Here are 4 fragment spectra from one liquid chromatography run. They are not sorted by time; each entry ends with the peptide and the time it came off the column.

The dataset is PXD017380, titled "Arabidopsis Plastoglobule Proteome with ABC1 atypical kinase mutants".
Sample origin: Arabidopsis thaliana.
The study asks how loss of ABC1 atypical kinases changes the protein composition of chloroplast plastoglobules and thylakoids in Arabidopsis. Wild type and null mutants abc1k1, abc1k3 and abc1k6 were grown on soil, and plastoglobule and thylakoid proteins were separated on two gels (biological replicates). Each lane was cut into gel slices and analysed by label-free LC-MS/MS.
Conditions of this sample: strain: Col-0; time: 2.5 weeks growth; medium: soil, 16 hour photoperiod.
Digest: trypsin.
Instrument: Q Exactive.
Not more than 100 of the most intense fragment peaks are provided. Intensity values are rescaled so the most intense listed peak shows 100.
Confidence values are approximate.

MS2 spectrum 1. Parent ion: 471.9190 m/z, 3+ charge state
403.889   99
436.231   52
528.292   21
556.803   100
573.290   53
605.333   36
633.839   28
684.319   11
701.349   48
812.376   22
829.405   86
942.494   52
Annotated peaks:
mz,ion
436.231,y4
573.290,y5 +H
701.349,y6 +Q
829.405,y7 +Q
942.494,y8 +I
528.292,y9(2+) +L
556.803,y10(2+) +G
605.333,y11(2+) +P
403.889,y11(3+)
633.839,y12(2+) +G
684.319,y6-NH3
812.376,y7-NH3
Match: FGPGLIQQHGFGR (99%)
tR = 31.4 min

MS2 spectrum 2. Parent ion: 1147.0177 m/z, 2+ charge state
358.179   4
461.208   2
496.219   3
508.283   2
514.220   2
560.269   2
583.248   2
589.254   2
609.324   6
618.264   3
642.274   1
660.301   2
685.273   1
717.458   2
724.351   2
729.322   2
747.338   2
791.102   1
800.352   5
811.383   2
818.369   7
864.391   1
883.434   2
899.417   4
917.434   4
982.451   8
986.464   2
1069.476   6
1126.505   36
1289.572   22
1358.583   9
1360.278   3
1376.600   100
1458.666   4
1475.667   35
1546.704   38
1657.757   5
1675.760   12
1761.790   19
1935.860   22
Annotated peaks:
mz,ion
508.283,y4
609.324,y5 +T
724.351,y6 +D
811.383,y7 +S
982.451,y9 +GN
1069.476,y10 +S
1126.505,y11 +G
1289.572,y12 +Y
1376.600,y13 +S
1475.667,y14 +V
1546.704,y15 +A
1761.790,y17 +SQ
1935.860,y19 +SS
358.179,b4
747.338,b8
818.369,b9 +A
917.434,b10 +V
1358.583,y13-H2O
1657.757,y16-NH3
514.220,b6-H2O
729.322,b8-H2O
800.352,b9-H2O
899.417,b10-H2O
986.464,b11-H2O
Match: SAAQSSSQAVSYGSGNSDTDVFK (99%)
tR = 30.0 min

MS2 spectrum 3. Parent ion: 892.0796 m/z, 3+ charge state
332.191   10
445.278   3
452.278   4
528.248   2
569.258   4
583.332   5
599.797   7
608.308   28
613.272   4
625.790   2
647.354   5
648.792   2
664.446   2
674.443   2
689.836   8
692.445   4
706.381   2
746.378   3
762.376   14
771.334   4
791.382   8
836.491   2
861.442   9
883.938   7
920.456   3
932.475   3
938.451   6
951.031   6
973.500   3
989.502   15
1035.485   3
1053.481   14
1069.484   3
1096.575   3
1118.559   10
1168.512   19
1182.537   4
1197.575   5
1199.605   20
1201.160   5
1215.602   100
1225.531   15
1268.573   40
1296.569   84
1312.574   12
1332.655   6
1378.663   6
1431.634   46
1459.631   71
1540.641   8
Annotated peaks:
mz,ion
332.191,y3 +GQK
445.278,y4 +I
647.354,y5 +W(+15.99)
762.376,y6 +D
861.442,y7 +V
989.502,y8 +Q
1118.559,y9 +E
1215.602,y10 +P
608.308,y10(2+)
1378.663,y11 +Y
689.836,y11(2+)
791.382,b7
938.451,b8 +F
1053.481,b9 +D
1168.512,b10 +D
1225.531,b11 +G
613.272,b11(2+)
1296.569,b12 +A
648.792,b12(2+)
1459.631,b13 +Y
1197.575,y10-H2O
599.797,y10-NH3(2+)
920.456,b8-H2O
1035.485,b9-H2O
1268.573,a12
1431.634,a13
569.258,int. PEQVD
771.334,int. PEQVDW(+15.99)
Match: GGRPEFFFDDGAYPEQVDW(+15.99)IGQK (90%)
tR = 38.8 min

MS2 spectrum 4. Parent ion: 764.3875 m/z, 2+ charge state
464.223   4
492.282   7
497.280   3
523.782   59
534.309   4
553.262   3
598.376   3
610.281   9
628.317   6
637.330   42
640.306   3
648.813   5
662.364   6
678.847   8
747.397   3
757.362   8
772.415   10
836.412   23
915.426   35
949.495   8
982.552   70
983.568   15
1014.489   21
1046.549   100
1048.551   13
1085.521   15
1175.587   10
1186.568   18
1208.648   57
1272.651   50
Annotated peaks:
mz,ion
534.309,y4
662.364,y5 +Q
836.412,y6 +C(+71.04)
949.495,y7 +L
1046.549,y8 +P
523.782,y8(2+)
1175.587,y9 +E
1272.651,y10 +P
772.415,y6-CH4SO
982.552,y8-CH4SO
1208.648,y10-CH4SO
628.317,y10-NH3(2+)
678.847,y11-NH3(2+)
464.223,b5-H2O
Match: GPTPEPLC(+71.04)QVM(+15.99)LR (90%)
tR = 32.5 min